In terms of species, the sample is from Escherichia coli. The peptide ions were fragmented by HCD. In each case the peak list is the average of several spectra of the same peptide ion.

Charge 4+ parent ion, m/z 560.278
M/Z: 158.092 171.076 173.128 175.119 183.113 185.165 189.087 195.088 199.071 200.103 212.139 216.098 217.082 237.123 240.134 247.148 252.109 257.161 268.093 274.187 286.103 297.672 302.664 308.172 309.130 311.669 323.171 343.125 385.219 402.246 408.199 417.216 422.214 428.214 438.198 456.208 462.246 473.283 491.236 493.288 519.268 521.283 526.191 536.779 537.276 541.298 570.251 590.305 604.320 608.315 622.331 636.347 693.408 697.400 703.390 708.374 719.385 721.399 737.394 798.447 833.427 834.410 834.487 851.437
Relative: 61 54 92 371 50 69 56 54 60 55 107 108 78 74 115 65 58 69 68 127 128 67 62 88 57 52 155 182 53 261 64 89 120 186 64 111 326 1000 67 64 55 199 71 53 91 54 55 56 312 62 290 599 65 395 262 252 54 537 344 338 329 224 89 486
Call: LGHNVTVIS[+79.9663]ESGINTYAQVR
Est. probability: 0.55
Alternative assignments: LGHNVTVISES[+79.9663]GINTYAQVR (0.45)
Protein match: Tryptophan biosynthesis protein TrpCF (trpC, P00909); Organism: Escherichia coli
Assigned peaks (top candidate): 158.092: y1-NH3, 175.119: y1, 189.087: internal ES-CO, 195.088: internal GH, 199.071: internal ES-H2O, 200.103: internal AQ, 216.098: internal NT, 217.082: internal ES, 252.109: internal HN, 257.161: y2-NH3, 274.187: y2, 302.664: b6-H2O^2+, 308.172: b3, 309.130: internal GHN, 311.669: b6^2+, 385.219: y3-NH3, 402.246: y3, 408.199: internal GHNV, 417.216: y7-H2O^2+, 422.214: b4, 473.283: y4, 493.288: a5, 521.283: b5, 604.320: b6-H2O, 622.331: b6, 636.347: y5, 693.408: a7, 703.390: b7-H2O, 719.385: y6-H2O, 721.399: b7, 737.394: y6, 833.427: y7-H2O, 834.410: y7-NH3, 834.487: b8, 851.437: y7